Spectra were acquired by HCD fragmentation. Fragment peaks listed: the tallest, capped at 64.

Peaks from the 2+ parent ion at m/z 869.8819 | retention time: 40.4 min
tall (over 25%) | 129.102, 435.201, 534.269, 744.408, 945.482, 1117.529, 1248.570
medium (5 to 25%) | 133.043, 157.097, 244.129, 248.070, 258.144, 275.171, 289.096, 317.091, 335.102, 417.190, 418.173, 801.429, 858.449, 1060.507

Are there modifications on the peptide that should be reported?
Yes. Modification entry: carbamidomethylation on C5 and carbamidomethylation on C15.

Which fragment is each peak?
a2 at 129.102 | C(cam) immonium at 133.043 | b2 at 157.097 | b3 at 244.129 | internal SC[Carbamidomethyl] at 248.070 | y2-NH3 at 258.144 | y2 at 275.171 | internal C[Carbamidomethyl]Q at 289.096 | internal SSC[Carbamidomethyl]-H2O at 317.091 | internal SSC[Carbamidomethyl] at 335.102 | y3-H2O at 417.190 | y3-NH3 at 418.173 | y3 at 435.201 | y4 at 534.269 | y6 at 744.408 | y7 at 801.429 | y8 at 858.449 | y9 at 945.482 | y10 at 1060.507 | y11 at 1117.529 | y12 at 1248.570

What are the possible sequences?
GVSSC[Carbamidomethyl]MGDSGGPLVC[Carbamidomethyl]QK
How sure: 0.99